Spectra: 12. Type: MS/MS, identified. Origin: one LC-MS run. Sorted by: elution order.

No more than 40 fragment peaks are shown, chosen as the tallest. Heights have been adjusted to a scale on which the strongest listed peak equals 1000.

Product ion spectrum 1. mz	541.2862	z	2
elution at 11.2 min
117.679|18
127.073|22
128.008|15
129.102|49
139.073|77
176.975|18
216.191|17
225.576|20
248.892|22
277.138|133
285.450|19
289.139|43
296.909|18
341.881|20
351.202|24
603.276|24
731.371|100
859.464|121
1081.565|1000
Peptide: RESETKKGF (strong, 90%)
Theoretical neutral mass: 1080.5564 Da; Backbone bonds with an ion: 3 of 8; Neutral mass: 1080.558 Da
Identified fragments: y3 = 351.202, b5 = 603.276, b6 = 731.371, b7 = 859.464, p = 1081.565

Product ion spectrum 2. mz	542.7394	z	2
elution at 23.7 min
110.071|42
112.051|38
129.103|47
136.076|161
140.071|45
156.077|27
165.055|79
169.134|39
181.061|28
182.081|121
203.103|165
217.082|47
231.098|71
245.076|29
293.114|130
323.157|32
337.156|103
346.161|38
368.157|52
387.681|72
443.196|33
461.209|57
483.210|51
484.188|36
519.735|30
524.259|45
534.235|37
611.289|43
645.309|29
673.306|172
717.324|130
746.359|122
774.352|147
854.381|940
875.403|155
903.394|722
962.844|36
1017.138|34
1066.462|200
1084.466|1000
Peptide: TEHRSYEY (very strong, 99%)
Theoretical neutral mass: 1083.4621 Da; Backbone bonds with an ion: 6 of 7; Neutral mass: 1083.464 Da
Identified fragments: y1 = 182.081, y5 = 717.324, y6 = 854.381, b2 = 231.098, b3 = 368.157, b4 = 524.259, b5 = 611.289, b6 = 774.352, b6 2+ = 387.681, b7 = 903.394, y2-H2O = 293.114, y7-H2O 2+ = 483.210, b7-H2O 2+ = 443.196, a2 = 203.103, a6 = 746.359, a7 = 875.403, p = 1084.466, imm H = 110.071, imm Y = 136.076

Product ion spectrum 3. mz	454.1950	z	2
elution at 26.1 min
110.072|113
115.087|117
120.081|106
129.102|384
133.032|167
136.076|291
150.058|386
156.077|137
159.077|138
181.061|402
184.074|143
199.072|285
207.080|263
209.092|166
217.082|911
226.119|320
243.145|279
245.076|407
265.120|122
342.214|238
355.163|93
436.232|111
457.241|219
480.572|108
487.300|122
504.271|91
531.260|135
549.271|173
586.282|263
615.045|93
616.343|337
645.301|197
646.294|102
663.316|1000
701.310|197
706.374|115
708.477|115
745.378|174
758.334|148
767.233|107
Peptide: DENKVDGM (very strong, 99%)
Theoretical neutral mass: 906.3753 Da; Backbone bonds with an ion: 5 of 7; Neutral mass: 906.375 Da
Identified fragments: y1 = 150.058, y2 = 207.080, y5 = 549.271, y6 = 663.316, b2 = 245.076, b5 = 586.282, b6 = 701.310, b7 = 758.334, y5-H2O = 531.260, y6-H2O = 645.301, y6-NH3 = 646.294, a2 = 217.082, internal-NK = 243.145, internal-NKV = 342.214, internal-NKVD = 457.241

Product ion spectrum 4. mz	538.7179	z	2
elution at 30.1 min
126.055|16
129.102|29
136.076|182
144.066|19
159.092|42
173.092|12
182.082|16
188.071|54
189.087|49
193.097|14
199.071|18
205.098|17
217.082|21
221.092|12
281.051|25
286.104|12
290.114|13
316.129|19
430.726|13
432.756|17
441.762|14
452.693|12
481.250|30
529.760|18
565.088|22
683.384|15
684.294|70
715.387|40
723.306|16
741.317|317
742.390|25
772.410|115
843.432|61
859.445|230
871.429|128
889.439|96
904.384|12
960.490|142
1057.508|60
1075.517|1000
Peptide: DGYGGSRDSY (strong, 90%)
Theoretical neutral mass: 1075.4207 Da; Backbone bonds with an ion: 4 of 9; Neutral mass: 1075.421 Da
Identified fragments: y1 = 182.082, y6 = 684.294, y7 = 741.317, y8 = 904.384, y8 2+ = 452.693, y7-H2O = 723.306, imm Y = 136.076
Likely co-fragmented peptide: DTSGPRKEW (2+), giving y1 = 205.098, b2 = 217.082, y5 = 715.387, b7 = 742.390, y6 = 772.410, y7 = 859.445, b8 = 871.429, y8 = 960.490

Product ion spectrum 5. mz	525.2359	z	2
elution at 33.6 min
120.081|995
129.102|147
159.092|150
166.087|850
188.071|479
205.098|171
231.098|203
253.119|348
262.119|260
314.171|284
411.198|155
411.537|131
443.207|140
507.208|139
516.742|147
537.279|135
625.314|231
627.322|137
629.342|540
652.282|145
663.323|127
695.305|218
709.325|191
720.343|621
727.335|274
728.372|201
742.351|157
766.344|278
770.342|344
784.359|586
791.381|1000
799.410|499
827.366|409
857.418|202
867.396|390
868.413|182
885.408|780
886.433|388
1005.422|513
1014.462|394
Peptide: EEAGSRSAGW (very strong, 99%)
Theoretical neutral mass: 1048.4574 Da; Backbone bonds with an ion: 5 of 9; Neutral mass: 1048.457 Da
Identified fragments: y1 = 205.098, y2 = 262.119, y6 = 663.323, y7 = 720.343, y8 = 791.381, b8-H2O = 770.342, b9-H2O = 827.366, a2 = 231.098, imm W = 159.092

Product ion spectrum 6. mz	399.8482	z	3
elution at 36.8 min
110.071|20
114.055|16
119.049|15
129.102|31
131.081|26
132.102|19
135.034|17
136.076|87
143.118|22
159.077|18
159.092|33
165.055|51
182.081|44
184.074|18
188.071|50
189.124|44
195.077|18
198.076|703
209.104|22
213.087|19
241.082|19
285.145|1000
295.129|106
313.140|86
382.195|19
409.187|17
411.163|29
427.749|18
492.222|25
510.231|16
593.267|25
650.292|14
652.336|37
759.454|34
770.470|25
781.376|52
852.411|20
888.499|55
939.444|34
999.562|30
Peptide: EESAEGRPHW (strong, 90%)
Theoretical neutral mass: 1196.5210 Da; Backbone bonds with an ion: 4 of 9; Neutral mass: 1196.523 Da
Identified fragments: y5 = 652.336, y6 = 781.376, y7 = 852.411, y8 = 939.444, b2-H2O = 241.082, imm H = 110.071, imm W = 159.092

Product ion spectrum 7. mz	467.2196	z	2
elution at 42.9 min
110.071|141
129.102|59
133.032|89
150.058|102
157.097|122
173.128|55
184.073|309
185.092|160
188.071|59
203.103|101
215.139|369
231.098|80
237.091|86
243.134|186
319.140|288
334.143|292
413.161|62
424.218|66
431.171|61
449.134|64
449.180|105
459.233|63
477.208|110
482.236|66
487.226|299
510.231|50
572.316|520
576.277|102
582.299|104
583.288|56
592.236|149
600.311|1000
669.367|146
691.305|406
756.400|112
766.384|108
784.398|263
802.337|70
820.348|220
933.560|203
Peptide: IEVDSAHY (very strong, 99%)
Theoretical neutral mass: 932.4240 Da; Backbone bonds with an ion: 5 of 7; Neutral mass: 932.425 Da
Identified fragments: y2 = 319.140, y4 = 477.208, y5 = 592.236, y6 = 691.305, y7 = 820.348, b2 = 243.134, y7-H2O = 802.337, a2 = 215.139, imm H = 110.071

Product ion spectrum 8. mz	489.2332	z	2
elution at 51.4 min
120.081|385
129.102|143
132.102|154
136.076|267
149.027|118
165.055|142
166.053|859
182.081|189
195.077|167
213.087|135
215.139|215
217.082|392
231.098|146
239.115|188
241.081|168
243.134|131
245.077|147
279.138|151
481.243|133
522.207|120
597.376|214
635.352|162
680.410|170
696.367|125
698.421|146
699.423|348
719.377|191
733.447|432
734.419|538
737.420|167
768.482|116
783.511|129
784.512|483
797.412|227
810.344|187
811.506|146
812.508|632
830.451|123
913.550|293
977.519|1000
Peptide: EEFTHTTL (strong, 85%)
Theoretical neutral mass: 976.4502 Da; Backbone bonds with an ion: 2 of 7; Neutral mass: 976.452 Da
Identified fragments: y1 = 132.102, y6 = 719.377, y2-H2O = 215.139, b2-H2O = 241.081, a2 = 231.098, imm F = 120.081

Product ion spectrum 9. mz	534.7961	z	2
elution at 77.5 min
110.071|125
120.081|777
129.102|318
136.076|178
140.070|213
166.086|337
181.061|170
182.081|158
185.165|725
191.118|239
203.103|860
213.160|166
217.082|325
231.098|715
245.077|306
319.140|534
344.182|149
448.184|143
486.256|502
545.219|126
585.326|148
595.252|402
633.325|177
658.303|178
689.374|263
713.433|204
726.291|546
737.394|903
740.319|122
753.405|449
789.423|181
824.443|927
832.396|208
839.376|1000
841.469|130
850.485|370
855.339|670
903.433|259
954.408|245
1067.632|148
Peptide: FAIGGIARTY (strong, 90%)
Theoretical neutral mass: 1067.5764 Da; Backbone bonds with an ion: 3 of 9; Neutral mass: 1067.578 Da
Identified fragments: y1 = 182.081, y7 = 737.394, y8 = 850.485, a2 = 191.118, imm F = 120.081, imm Y = 136.076
Likely co-fragmented peptide: TELMFEHY (2+), giving b2 = 231.098, y2 = 319.140, b3 = 344.182, y3 = 448.184, y4 = 595.252, y5 = 726.291, y6 = 839.376

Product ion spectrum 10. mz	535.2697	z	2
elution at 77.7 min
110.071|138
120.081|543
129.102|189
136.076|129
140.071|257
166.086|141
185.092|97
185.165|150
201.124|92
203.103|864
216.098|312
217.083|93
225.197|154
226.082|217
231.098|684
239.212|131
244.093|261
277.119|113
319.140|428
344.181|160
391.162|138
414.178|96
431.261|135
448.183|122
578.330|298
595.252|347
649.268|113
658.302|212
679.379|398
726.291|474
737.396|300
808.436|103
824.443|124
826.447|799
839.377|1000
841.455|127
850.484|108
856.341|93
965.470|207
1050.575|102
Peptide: NEFTFGNKL (very strong, 99%)
Theoretical neutral mass: 1068.5240 Da; Backbone bonds with an ion: 4 of 8; Neutral mass: 1068.525 Da
Identified fragments: y4 = 431.261, y5 = 578.330, y6 = 679.379, y7 = 826.447, b2 = 244.093, b3 = 391.162, y7-H2O = 808.436, b2-H2O = 226.082, a2 = 216.098, imm F = 120.081
Likely co-fragmented peptide: TELMFEHY (2+), giving b2 = 231.098, y2 = 319.140, b3 = 344.181, y3 = 448.183, y4 = 595.252, y5 = 726.291, y6 = 839.377

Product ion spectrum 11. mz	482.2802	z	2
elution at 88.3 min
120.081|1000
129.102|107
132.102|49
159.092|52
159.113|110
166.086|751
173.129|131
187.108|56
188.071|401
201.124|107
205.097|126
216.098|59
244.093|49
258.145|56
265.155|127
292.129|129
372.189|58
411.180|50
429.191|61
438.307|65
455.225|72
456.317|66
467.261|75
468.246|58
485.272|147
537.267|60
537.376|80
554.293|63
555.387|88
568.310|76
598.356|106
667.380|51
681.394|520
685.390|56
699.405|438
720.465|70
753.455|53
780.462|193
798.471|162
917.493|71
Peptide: NEKLLTVF (very strong, 98%)
Theoretical neutral mass: 962.5437 Da; Backbone bonds with an ion: 6 of 7; Neutral mass: 962.546 Da
Identified fragments: y1 = 166.086, y2 = 265.155, y6 = 720.465, b2 = 244.093, b3 = 372.189, b4 = 485.272, b5 = 598.356, b6 = 699.405, b7 = 798.471, b4-H2O = 467.261, b4-NH3 = 468.246, b6-H2O = 681.394, b7-H2O = 780.462, a2 = 216.098, internal-TV-CO = 173.129, internal-TV = 201.124, internal-EK = 258.145, internal-KLLT = 456.317, imm F = 120.081

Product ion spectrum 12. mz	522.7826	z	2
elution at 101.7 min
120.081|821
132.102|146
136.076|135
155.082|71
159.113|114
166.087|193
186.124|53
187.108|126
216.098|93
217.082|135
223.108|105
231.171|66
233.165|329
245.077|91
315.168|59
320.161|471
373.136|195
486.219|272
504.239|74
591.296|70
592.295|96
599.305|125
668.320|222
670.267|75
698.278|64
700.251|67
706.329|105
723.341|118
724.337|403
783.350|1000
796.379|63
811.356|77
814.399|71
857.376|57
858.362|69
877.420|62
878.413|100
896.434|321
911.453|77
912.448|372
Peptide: DEQLLTNVL (very strong, 99%)
Theoretical neutral mass: 1043.5499 Da; Backbone bonds with an ion: 6 of 8; Neutral mass: 1043.551 Da
Identified fragments: y1 = 132.102, y2 = 231.171, b2 = 245.077, b3 = 373.136, b4 = 486.219, b5 = 599.305, b7 = 814.399, b7-H2O = 796.379, b8-NH3 = 896.434, a2 = 217.082, internal-TNV = 315.168

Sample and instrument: The sample originates from Homo sapiens. Sample conditions: material: primary tumor tissue (large intestine); clinical group: colorectal adenocarcinoma; extract: HLA class I peptides (W6/32 immunoprecipitation). No protease step here; the peptides were measured undigested. MS instrument: Orbitrap Ascend.